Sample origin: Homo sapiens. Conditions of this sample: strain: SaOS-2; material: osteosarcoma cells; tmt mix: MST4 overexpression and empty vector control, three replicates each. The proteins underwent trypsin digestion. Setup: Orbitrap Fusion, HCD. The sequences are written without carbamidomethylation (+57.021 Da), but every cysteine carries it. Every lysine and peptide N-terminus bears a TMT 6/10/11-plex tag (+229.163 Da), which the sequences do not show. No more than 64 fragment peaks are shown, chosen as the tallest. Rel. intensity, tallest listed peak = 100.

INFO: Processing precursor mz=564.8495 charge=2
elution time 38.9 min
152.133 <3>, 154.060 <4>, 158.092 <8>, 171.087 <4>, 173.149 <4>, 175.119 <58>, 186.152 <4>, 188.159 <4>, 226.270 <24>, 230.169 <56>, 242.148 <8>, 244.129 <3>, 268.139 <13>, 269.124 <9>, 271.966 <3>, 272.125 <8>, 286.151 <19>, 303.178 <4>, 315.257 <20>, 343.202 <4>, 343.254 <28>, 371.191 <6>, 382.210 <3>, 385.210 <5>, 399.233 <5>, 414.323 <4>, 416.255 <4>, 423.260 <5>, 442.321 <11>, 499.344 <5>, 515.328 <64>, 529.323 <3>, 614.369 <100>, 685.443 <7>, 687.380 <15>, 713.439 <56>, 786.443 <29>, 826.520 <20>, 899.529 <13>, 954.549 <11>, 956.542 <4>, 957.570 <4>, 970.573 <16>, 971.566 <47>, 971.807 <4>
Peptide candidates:
#1 LVGDVIQR (near certain)
Mods: only the fixed ones
Monoisotopic mass: 1127.6865 Da
Backbone bonds with an ion: 7 of 7
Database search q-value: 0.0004
Protein: Nucleoside diphosphate kinase, mitochondrial (NME4, O00746)
Protein positions: 53-60
Organism: Homo sapiens
Observed mass: 1127.684 Da
Residues whose order the peaks leave open: none
Explained peaks: 175.119 -> y1, 303.178 -> y2, 416.255 -> y3, 515.328 -> y4, 687.380 -> y6, 786.443 -> y7, 343.254 -> b1, 442.321 -> b2, 499.344 -> b3, 614.369 -> b4, 713.439 -> b5, 826.520 -> b6, 158.092 -> y1-NH3, 286.151 -> y2-NH3, 399.233 -> y3-NH3, 385.210 -> y7-NH3++, 315.257 -> a1, 414.323 -> a2, 685.443 -> a5, 242.148 -> internal IQ, 272.125 -> internal VGD, 371.191 -> internal VGDV, 230.169 -> intact tag